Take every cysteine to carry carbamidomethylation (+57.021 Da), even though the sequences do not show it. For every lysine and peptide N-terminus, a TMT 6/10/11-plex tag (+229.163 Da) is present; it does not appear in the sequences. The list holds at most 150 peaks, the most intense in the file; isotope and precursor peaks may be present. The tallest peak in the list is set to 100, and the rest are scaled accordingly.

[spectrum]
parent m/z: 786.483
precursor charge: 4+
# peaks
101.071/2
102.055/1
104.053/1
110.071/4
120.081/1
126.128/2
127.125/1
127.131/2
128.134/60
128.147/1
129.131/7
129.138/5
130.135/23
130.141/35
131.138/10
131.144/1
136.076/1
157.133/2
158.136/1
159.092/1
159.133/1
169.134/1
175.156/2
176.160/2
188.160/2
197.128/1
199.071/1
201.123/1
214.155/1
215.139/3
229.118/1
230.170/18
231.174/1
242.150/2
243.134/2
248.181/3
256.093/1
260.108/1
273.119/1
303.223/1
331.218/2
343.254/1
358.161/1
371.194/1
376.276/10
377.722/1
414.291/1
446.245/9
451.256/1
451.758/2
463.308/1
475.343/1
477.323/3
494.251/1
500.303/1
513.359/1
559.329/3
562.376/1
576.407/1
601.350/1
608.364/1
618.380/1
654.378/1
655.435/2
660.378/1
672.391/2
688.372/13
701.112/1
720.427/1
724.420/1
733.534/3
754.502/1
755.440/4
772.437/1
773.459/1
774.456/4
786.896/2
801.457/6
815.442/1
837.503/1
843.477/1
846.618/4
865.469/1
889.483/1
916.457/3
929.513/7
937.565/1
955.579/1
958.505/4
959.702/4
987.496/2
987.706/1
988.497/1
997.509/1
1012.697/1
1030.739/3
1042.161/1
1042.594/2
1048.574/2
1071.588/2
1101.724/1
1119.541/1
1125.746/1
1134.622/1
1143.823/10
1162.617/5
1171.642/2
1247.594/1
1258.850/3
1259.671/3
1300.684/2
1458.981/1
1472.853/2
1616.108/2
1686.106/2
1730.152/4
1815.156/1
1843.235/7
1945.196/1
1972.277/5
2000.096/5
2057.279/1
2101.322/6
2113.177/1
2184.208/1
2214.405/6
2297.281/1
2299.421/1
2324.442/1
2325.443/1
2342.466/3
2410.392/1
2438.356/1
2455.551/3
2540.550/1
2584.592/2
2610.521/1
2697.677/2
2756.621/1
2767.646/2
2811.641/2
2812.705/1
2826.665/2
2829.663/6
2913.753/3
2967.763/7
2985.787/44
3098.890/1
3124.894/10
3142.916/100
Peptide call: TDLEIQIEELNKDLALLKK
Chance of being right: 99%
Other candidates: none
Modified residues: only the fixed ones; Molecular formula: C131[13C]16H252N28[15N]4O41; Bonds covered: 18 of 18; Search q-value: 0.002; Protein match: Keratin, type I cytoskeletal 20 (KRT20, P35900); Location: 188-206; Measured neutral mass: 3141.903 Da; Stretches of unproven order: none
What each peak is: 3142.916 is p; 128.134 is reporter; 130.141 is reporter; 130.135 is reporter; 230.170 is cleaved tag; 688.372 is b4; 376.276 is y1; 131.138 is reporter; 1143.823 is y6; 446.245 is b2; 1843.235 is y10; 129.131 is reporter; 929.513 is b6; 801.457 is b5; 2101.322 is y12; 2214.405 is y13; 1972.277 is y11; 2000.096 is b13; 129.138 is reporter; 1730.152 is y9; 959.702 is y4; 846.618 is y3; 2455.551 is y15; 1030.739 is y5; 733.534 is y2; 559.329 is b3; 1258.850 is y7; 2342.466 is y14; 2697.677 is y17; 1042.594 is b7; 101.071 is imm Q; 1616.108 is y8; 127.131 is reporter; 331.218 is b1; 1300.684 is b9; 126.128 is reporter; 2584.592 is y16; 2767.646 is b18; 1048.574 is b14-NH3 2+; 1171.642 is b8; 231.174 is cleaved tag isotope; 102.055 is imm E; 127.125 is reporter; 2184.208 is b15; 2324.442 is y14-H2O; 371.194 is int. EIQ; 2325.443 is y14-H2O isotope; 303.223 is a1; 131.144 is reporter; 358.161 is int. DLE; 660.378 is a4; 701.112 is y12 3+; 2113.177 is b14; 2812.705 is y18; 1042.161 is y12-H2O 2+; 2410.392 is b17; 773.459 is a5

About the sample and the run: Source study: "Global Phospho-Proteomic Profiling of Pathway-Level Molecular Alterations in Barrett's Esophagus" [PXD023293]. Source organism: Homo sapiens. Conditions of this sample: material: esophageal biopsy; multiplexed: Barrett's esophagus, paired adjacent normal and non-Barrett's control biopsies. The sample was digested using trypsin. The mass spectrometer was Q Exactive HF-X. These are deconvoluted peaks, so an ion of higher charge, the precursor included, can appear at its 1+ m/z.